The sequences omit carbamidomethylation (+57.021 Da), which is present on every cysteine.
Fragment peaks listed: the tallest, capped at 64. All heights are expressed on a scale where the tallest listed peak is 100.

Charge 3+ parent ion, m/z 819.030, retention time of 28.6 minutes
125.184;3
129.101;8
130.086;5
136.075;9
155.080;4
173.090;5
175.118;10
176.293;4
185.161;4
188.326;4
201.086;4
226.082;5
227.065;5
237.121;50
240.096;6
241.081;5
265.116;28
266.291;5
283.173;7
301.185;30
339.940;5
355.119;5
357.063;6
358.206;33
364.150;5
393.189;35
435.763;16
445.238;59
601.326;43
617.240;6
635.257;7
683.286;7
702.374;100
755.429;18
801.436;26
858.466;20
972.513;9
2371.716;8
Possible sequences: {"TYASTEQEQDAEENGVTGVSGPGK with an M+1 precursor": "85%", "something unlisted": "15%"}
Mods: none
Molecular formula: C100H156N28O44
Share of listed intensity explained: 74%
Bonds covered: 9 of 23
Protein: Multidrug resistance-associated protein 1 (ABCC1, P33527)
Protein's organism: Homo sapiens
Observed mass: 2454.068 Da (M+1 peak)
Stretches of unproven order: T1-Y2, A3-E13, G18-V19, P22-K24
Explained peaks:
702.374  y8
445.238  y5
237.121  a2
601.326  y7
358.206  y4
301.185  y3
265.116  b2
801.436  y9
858.466  y10
136.075  imm. Y
972.513  y11
129.101  y1-H2O
635.257  b6-H2O
283.173  y3-H2O
130.086  y1-NH3
173.090  int AE-CO
201.086  int AE
155.080  int GP

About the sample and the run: The sample material stems from Homo sapiens. Protein digestion was performed with trypsin. Fragmented using HCD.